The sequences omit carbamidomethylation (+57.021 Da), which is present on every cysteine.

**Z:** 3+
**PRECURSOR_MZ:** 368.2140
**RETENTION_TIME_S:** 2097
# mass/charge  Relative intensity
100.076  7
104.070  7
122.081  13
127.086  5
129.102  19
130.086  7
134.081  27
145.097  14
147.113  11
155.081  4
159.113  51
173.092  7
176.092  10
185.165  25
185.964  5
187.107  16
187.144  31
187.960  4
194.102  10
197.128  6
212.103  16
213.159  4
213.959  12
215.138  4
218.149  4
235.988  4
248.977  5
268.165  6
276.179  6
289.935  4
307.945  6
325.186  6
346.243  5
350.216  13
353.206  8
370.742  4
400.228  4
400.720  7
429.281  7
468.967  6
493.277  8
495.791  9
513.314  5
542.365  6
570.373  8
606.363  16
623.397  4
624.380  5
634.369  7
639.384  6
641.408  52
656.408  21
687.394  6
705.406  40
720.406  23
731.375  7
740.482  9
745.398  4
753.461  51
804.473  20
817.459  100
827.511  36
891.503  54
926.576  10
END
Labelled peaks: 817.459 [y7], 753.461 [y7-CH4SO], 720.406 [y6], 656.408 [y6-CH4SO], 129.102 [y1-H2O], 606.363 [y5], 145.097 [a2], 147.113 [y1], 493.277 [y4], 173.092 [b2], 429.281 [y4-CH4SO], 400.720 [y7-NH3^2], 130.086 [y1-NH3], 268.165 [b3-H2O], 325.186 [int. LPN], 542.365 [y5-CH4SO], 346.243 [y3], 218.149 [y2], 155.081 [b2-H2O]
Shortlist:
1. ATLPNIM[+15.9949]KAK - 0.99
Elemental formula: C48H87N13O14S
Intensity explained: 35%
Observed mass: 1101.620 Da

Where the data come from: Organism: Homo sapiens. These peptides were analyzed without prior protease digestion. MS/MS acquired on Orbitrap Fusion Lumos.